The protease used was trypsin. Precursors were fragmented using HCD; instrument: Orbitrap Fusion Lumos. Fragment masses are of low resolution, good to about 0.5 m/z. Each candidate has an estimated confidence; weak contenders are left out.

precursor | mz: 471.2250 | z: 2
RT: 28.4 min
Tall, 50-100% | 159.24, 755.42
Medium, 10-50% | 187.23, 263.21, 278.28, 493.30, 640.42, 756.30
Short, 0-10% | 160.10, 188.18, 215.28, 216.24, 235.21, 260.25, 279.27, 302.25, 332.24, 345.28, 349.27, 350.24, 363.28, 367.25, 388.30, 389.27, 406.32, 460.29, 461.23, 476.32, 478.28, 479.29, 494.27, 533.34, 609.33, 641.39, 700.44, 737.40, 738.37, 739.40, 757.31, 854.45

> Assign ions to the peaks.
y2+ +MK: 278.28
y3+ +Q: 406.32
y4+ +S: 493.30
y5+ +F: 640.42
y6+ +D: 755.42
b2+ +SV: 187.23
b3+ +D: 302.25
y2-H2O+: 260.25
y3-H2O+: 388.30
y3-NH3+: 389.27
y4-NH3+: 476.32
y6-H2O+: 737.40
y6-NH3+: 738.37
a2+: 159.24
y4+ isotope: 494.27
y5+ isotope: 641.39
y6-NH3+ isotope: 739.40
y6+ isotope: 756.30

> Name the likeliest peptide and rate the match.
SVDFSQMK
Assignment confidence: very high, 99%

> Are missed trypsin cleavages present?
No missed sites.